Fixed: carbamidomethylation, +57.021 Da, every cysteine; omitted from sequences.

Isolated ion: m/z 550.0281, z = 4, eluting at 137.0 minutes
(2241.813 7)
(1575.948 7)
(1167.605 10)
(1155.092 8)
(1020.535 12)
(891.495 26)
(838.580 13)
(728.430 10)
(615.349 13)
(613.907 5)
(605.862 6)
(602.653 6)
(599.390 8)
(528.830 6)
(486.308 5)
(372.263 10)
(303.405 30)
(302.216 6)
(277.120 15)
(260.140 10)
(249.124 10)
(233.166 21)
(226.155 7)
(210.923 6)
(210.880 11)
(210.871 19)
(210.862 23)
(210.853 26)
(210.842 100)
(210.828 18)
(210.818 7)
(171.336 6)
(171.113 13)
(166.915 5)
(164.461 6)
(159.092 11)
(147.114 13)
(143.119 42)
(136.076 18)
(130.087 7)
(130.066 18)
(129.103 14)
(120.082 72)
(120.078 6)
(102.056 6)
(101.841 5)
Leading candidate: GITWNEDTLFEYLENPKK
Confidence: 0.99
Close rivals: -
PTMs: none
Formula: C101H149N23O32
Calculated monoisotopic mass: 2196.0739 Da
Intensity explained: 40%
Protein: Cytochrome c-2 (Cyt-c-p, P84029)
Protein positions: 61-78
Protein's organism: Drosophila melanogaster
Measured neutral mass: 2196.083 Da
Residues the ladder does not order: G1-I2, T3-L9, P16-K17
Interpreted peaks:
147.114	y1+ +K
372.263	y3+ +PK
486.308	y4+ +N
615.349	y5+ +E
728.430	y6+ +L
891.495	y7+ +Y
1020.535	y8+ +E
1167.605	y9+ +F
171.113	b2+ +GI
129.103	y1-H2O+
130.087	y1-NH3+
143.119	a2+
102.056	imm. E
120.082	imm. F
136.076	imm. Y
159.092	imm. W

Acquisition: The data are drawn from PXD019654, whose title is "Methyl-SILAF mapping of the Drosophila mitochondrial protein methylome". Sample organism: Drosophila melanogaster. Digest: trypsin. The fragments were produced by HCD.